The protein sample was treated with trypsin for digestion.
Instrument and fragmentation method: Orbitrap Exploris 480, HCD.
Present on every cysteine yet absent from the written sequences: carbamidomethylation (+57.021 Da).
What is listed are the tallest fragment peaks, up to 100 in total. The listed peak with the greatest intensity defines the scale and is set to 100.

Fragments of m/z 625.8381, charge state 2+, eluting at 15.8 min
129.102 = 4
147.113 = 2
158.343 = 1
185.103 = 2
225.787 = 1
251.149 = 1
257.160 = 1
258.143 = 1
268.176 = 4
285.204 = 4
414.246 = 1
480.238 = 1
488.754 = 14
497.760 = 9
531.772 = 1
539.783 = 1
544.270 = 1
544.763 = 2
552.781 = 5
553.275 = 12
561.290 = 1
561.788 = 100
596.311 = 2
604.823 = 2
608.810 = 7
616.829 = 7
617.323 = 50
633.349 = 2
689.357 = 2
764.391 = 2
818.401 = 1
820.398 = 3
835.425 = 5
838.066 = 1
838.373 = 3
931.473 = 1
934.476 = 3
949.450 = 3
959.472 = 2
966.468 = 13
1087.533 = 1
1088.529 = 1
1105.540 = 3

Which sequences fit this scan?
KRMAMAMRQK
Confidence in the match: 99%
Other possibilities: none

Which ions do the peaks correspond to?
561.788 = y9^2+, 617.323 = p-NH3^2+, 488.754 = b8^2+, 966.468 = y8, 553.275 = y9-NH3^2+, 616.829 = p-H2O^2+, 552.781 = b9^2+, 835.425 = y7, 268.176 = b2-NH3, 129.102 = y1-H2O, 285.204 = b2, 1105.540 = y9-NH3, 820.398 = b7, 949.450 = y8-NH3, 959.472 = b8-NH3, 764.391 = y6, 147.113 = y1, 689.357 = b6, 633.349 = y5, 480.238 = b8-NH3^2+, 818.401 = y7-NH3, 544.270 = b9-NH3^2+, 1088.529 = b9-NH3 isotope, 257.160 = y2-H2O, 258.143 = y2-NH3, 1087.533 = b9-NH3, 414.246 = y3-NH3

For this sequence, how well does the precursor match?
Calc. m/z 625.8358, error +3.7 ppm.